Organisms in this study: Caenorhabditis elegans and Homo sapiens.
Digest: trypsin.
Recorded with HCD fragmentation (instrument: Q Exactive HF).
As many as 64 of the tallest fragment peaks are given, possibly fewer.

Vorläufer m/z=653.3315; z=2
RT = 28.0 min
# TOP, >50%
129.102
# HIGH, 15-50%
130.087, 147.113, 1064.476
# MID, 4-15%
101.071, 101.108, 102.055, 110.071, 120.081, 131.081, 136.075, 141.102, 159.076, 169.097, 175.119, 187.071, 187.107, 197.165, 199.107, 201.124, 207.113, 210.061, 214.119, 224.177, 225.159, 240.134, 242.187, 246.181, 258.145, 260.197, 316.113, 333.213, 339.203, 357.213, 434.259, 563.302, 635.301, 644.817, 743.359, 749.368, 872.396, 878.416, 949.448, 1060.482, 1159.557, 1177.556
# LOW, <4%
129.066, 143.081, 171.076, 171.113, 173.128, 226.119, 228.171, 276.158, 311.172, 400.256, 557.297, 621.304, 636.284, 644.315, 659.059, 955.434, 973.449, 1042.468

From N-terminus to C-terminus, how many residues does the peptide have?
Length: 12 residues.

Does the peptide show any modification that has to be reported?
Modifications to report: none.

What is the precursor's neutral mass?
Using (m/z − 1.00728) × 2, the mass is 1304.648 Da.

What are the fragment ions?
147.113 = y1 +K, 246.181 = y2 +V, 333.213 = y3 +S, 434.259 = y4 +T, 563.302 = y5 +E, 749.368 = y7 +GE, 878.416 = y8 +E, 949.448 = y9 +A, 1064.476 = y10 +D, 1177.556 = y11 +L, 242.187 = b2 +KL, 357.213 = b3 +D, 557.297 = b5 +AE, 743.359 = b7 +GE, 872.396 = b8 +E, 973.449 = b9 +T, 1060.482 = b10 +S, 1159.557 = b11 +V, 129.102 = y1-H2O, 130.087 = y1-NH3, 228.171 = y2-H2O, 224.177 = b2-H2O, 225.159 = b2-NH3, 339.203 = b3-H2O, 955.434 = b9-H2O, 1042.468 = b10-H2O, 101.108 = a1, 644.817 = parent-NH3++, 159.076 = internal DA-CO, 169.097 = internal SV-H2O, 187.071 = internal DA, 187.107 = internal SV, 316.113 = internal DAE, 102.055 = immonium E

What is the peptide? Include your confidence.
KLDAEGEETSVK (confident, 99%)

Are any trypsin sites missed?
Missed after K1; count 1.

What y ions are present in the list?
y1, y2, y3, y4, y5, y7, y8, y9, y10 and y11.